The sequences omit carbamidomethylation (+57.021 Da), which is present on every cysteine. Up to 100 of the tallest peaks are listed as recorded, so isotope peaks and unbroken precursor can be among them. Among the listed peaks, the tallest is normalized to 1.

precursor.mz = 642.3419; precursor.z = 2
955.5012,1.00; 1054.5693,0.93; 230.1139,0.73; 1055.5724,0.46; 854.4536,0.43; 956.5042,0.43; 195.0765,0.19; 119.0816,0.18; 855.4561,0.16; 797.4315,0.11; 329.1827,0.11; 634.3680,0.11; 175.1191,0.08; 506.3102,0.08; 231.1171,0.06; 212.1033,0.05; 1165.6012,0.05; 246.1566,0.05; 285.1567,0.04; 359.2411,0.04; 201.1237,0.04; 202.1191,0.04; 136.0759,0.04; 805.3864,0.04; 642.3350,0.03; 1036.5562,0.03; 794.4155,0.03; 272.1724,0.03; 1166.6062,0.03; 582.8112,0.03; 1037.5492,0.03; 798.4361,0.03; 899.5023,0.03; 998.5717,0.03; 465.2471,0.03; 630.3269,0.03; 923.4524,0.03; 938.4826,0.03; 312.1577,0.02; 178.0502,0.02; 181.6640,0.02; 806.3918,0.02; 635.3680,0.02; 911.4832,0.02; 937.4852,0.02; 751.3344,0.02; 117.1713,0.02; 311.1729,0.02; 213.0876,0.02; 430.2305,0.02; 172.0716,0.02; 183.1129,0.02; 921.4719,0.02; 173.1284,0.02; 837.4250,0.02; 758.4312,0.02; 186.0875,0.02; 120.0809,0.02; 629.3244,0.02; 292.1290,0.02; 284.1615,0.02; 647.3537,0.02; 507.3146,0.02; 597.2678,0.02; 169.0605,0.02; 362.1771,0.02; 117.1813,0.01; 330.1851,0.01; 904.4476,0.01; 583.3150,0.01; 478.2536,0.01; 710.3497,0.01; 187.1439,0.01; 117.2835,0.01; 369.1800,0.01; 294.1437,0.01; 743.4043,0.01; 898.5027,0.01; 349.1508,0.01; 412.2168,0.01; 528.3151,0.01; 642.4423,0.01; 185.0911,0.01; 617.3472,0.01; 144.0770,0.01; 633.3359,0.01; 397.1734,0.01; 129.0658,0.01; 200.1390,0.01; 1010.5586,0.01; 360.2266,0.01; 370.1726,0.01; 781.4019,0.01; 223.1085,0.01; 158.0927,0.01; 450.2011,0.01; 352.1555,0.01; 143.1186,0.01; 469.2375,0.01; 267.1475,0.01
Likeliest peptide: TQVTGYQFLAR
Assignment confidence: very strong
Modified residues: none; Calculated mass: 1282.6670 Da; Precursor error: +1.8 ppm; Intensity explained: 80%; From protein: ESX-5 secretion system ATPase EccB5 (eccB5, P9WNQ9); Protein positions: 21-31; Organism: Mycobacterium tuberculosis; Stretches of unproven order: T1-Q2
Identified fragments: 120.0809 = Imm-F, 136.0759 = Imm-Y, 158.0927 = y1-NH3+, 173.1284 = VT-CO internal, 175.1191 = y1+, 183.1129 = VT-H2O internal, 201.1237 = VT internal, 202.1191 = a2+, 212.1033 = b2-H2O+, 213.0876 = b2-NH3+, 230.1139 = b2+, 231.1171 = b2+ 13C, 246.1566 = y2+, 292.1290 = YQ internal, 311.1729 = b3-H2O+, 312.1577 = b3-NH3+, 329.1827 = b3+, 330.1851 = b3+ 13C, 349.1508 = GYQ internal, 359.2411 = y3+, 412.2168 = b4-H2O+, 430.2305 = b4+, 450.2011 = TGYQ internal, 469.2375 = b5-H2O+, 478.2536 = y8++, 506.3102 = y4+, 507.3146 = y4+ 13C, 582.8112 = y10-H2O++, 583.3150 = y10-H2O++ 13C, 617.3472 = y5-NH3+, 633.3359 = precursor-H2O++, 634.3680 = y5+, 635.3680 = y5+ 13C, 797.4315 = y6+, 798.4361 = y6+ 13C, 837.4250 = y7-NH3+, 854.4536 = y7+, 855.4561 = y7+ 13C, 937.4852 = y8-H2O+, 938.4826 = y8-NH3+, 955.5012 = y8+, 956.5042 = y8+ 13C, 1036.5562 = y9-H2O+, 1054.5693 = y9+, 1055.5724 = y9+ 13C, 1165.6012 = y10-NH3+, 1166.6062 = y10-NH3+ 13C

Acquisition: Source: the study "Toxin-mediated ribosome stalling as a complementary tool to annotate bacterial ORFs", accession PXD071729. The specimen is from Mycobacterium tuberculosis H37Rv. The digesting enzyme was trypsin. MS used: Orbitrap Eclipse.